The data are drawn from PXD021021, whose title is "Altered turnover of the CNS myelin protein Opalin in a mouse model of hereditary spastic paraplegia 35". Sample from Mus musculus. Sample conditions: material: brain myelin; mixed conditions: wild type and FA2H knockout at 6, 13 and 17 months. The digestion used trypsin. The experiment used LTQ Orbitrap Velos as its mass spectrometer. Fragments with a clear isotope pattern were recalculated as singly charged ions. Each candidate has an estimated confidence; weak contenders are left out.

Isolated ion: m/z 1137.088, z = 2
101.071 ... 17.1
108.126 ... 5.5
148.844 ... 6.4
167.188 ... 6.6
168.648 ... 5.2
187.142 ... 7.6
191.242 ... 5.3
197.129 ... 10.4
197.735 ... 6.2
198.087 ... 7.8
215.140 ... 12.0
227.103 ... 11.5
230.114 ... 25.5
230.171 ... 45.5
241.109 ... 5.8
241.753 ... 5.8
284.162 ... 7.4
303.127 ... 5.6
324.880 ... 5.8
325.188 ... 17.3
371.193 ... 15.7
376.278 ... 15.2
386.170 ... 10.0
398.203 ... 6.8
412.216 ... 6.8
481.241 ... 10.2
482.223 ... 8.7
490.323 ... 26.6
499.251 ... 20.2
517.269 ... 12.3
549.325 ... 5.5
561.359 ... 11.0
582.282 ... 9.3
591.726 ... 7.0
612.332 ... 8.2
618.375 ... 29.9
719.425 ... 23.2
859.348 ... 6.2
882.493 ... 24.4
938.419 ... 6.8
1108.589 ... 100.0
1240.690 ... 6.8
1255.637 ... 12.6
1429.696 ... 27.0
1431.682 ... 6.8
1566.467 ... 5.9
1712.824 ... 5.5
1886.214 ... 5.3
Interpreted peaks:
ion	m/z
y1+ +K[TMT6plex]	376.278
y2+ +N	490.323
y3+ +A	561.359
y4+ +G	618.375
y5+ +T	719.425
y6+ +Y	882.493
y8+ +PE	1108.589
y9+ +F	1255.637
y10+ +C[Propionamide]	1429.696
b2+ +IT	215.140
b5+ +QSS	517.269
b15+	1712.824
b2-H2O+	197.129
b3-H2O+	325.188
b4-H2O+	412.216
b5-H2O+	499.251
b6-H2O+	612.332
a2+	187.142
internal PE	227.103
internal TQ	230.114
imm(Q)	101.071
intact tag	230.171
Possible peptides:
1. ITQSSLTIC[Propionamide]FPEYTGANK[TMT6plex]	very strong
Mods: propionamide on C9 and a TMT 6/10/11-plex tag on K18
Cleavages seen: 11 of 17
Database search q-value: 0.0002
Protein match: Guanine nucleotide-binding protein G(i) subunit alpha-2 (Gnai2, P08752)
Location: 279-296
Neutral mass: 2272.161 Da